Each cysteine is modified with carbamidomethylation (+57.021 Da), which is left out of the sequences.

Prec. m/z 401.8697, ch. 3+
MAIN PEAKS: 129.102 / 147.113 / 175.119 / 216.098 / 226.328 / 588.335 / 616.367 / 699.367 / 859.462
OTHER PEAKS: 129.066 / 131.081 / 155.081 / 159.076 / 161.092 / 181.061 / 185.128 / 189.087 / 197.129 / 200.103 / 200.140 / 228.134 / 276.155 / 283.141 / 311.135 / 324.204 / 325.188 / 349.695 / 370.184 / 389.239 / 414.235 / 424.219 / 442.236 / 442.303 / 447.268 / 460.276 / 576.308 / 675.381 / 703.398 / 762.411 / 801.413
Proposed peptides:
  ASGEPSVESGRK, almost certain
Mods: none
Molecular formula: C48H82N16O20
Calculated mass: 1202.5891 Da
Intensity explained: 21%
Bond coverage: 8 of 11
Protein's organism: Rattus norvegicus
Measured neutral mass: 1202.587 Da
Residues whose order the peaks leave open: A1-S2, S9-R11
Peak identities: 147.113: y1, 447.268: y4, 576.308: y5, 675.381: y6, 762.411: y7, 859.462: y8, 159.076: b2, 216.098: b3, 129.102: y1-H2O, 131.081: a2

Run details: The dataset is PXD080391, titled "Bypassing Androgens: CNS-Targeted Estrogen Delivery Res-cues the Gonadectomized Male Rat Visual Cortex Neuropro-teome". Sampled organism(s): Rattus norvegicus. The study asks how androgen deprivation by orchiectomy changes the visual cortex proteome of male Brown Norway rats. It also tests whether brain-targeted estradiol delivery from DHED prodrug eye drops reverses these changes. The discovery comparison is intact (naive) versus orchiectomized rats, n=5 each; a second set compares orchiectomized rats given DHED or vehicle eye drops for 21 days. Conditions of this sample: strain: Brown Norway; material: visual cortex. Cleaved with trypsin. Spectrometer: Orbitrap Exploris 480.